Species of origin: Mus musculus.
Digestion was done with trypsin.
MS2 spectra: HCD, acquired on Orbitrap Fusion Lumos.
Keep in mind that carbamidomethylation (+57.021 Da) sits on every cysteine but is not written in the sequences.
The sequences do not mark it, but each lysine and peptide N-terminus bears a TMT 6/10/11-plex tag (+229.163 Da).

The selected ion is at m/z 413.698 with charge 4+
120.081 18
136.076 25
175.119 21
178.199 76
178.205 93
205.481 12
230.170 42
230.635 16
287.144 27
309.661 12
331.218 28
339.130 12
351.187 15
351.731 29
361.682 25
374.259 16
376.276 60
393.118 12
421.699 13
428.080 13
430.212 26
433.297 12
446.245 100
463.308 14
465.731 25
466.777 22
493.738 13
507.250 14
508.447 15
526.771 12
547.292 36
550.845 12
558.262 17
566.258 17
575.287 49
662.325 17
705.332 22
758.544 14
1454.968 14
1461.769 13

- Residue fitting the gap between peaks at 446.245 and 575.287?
  A gap of 129.042 fits glutamate (E), residue mass 129.043.

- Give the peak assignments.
  imm. F	120.081
y1	175.119
whole tag	230.170
y3++	230.635
y6+++	287.144
b1	331.218
y5++	361.682
y6-NH3++	421.699
y6++	430.212
b2	446.245
y7++	465.731
a3	547.292
y4-NH3	558.262
b3	575.287
y5-NH3	705.332

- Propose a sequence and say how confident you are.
  TDEM(+15.99)AHFDRER [high, 99%]